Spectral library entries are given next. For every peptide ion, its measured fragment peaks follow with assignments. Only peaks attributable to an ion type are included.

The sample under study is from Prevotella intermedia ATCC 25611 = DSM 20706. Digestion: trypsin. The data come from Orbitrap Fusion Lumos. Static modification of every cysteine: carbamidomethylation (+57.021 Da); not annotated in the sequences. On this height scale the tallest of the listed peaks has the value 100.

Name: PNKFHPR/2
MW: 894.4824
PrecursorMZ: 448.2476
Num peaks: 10
110.071 33 imm H
175.118 35 y1
212.103 38 b2
272.172 47 y2
409.230 49 y3
439.737 27 precursor-NH3++
556.300 100 y4
684.394 69 y5
781.411 26 y6-NH3
798.436 73 y6
Probability: 0.99

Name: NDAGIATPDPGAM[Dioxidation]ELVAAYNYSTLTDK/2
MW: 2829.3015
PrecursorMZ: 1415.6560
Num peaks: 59
147.112 5 y1
173.092 8 int(AT)
213.087 6 int(PD)
226.119 5 int(PGA)
230.077 23 b2
242.150 13 int(AGI)
244.092 9 int(DAG)
262.139 13 y2
283.103 5 b3-H2O
284.087 6 b3-NH3
301.114 35 b3
313.187 6 int(AGIA)
314.134 5 int(TPD)
340.125 8 b4-H2O
341.108 18 b4-NH3
343.197 6 int(GIAT)
357.177 8 int(DAGI)
358.135 100 b4
363.187 22 y3
367.161 15 int(PDPG)
389.148 15 int(PGAM[Dioxidation])
438.198 6 int(PDPGA)
441.172 7 int(YNY)
443.224 34 a5
453.208 8 b5-H2O
454.194 12 b5-NH3
471.219 30 b5
476.271 16 y4
512.209 9 int(AYNY)
514.262 9 a6
518.191 18 int(PGAM[Dioxidation]E)
525.230 13 b6-NH3
542.257 18 b6
577.318 19 y5
601.227 6 int(PDPGAM[Dioxidation])
615.310 6 a7
625.293 21 b7-H2O
626.281 13 b7-NH3
631.275 25 int(PGAM[Dioxidation]EL)
643.303 15 b7
664.351 35 y6
827.414 20 y7
837.373 7 b9-H2O
924.427 7 y8-NH3
941.456 39 y8
988.467 39 y18++
1094.505 15 y20++
1095.008 22 y20++ isotope
1104.518 49 y9
1145.029 7 y21++
1175.555 52 y10
1228.581 6 y11-H2O
1246.592 88 y11
1345.658 30 y12
1458.743 11 y13
1587.788 7 y14
1750.816 9 y15
1958.885 5 y18-NH3
1975.924 48 y18
Probability: 0.90